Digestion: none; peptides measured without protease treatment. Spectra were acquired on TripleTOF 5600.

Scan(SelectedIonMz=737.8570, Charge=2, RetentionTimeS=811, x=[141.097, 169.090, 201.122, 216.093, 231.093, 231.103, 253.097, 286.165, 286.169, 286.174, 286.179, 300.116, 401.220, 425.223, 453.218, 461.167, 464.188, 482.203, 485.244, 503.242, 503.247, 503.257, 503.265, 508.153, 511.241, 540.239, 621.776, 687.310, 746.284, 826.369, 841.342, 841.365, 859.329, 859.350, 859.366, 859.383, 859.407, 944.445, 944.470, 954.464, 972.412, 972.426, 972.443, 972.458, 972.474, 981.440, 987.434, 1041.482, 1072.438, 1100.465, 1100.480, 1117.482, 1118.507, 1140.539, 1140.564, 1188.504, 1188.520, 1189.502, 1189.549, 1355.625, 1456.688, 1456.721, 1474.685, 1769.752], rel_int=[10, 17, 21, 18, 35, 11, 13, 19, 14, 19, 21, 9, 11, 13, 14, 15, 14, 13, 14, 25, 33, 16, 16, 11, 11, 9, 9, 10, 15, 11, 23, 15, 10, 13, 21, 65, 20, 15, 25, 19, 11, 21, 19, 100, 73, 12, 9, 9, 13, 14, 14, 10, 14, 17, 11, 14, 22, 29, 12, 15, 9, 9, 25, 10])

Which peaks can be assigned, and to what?
503.247 [y5], 201.122 [b2], 453.218 [b4], 540.239 [b5], 687.310 [b6], 859.366 [b8], 972.443 [b9], 1140.539 [b11], 1355.625 [b13], 231.093 [y2-NH3], 485.244 [y5-H2O], 841.342 [b8-H2O], 944.445 [a9], 1474.685 [precursor]

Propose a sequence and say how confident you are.
ISDHSFGDIPASQT (99%)

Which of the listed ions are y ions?
y5.

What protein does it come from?
Rab GTPase-activating protein 1-like (RABGAP1L, Q5R372), residues 83 to 96.

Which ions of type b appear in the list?
b2, b4, b5, b6, b8, b9, b11 and b13.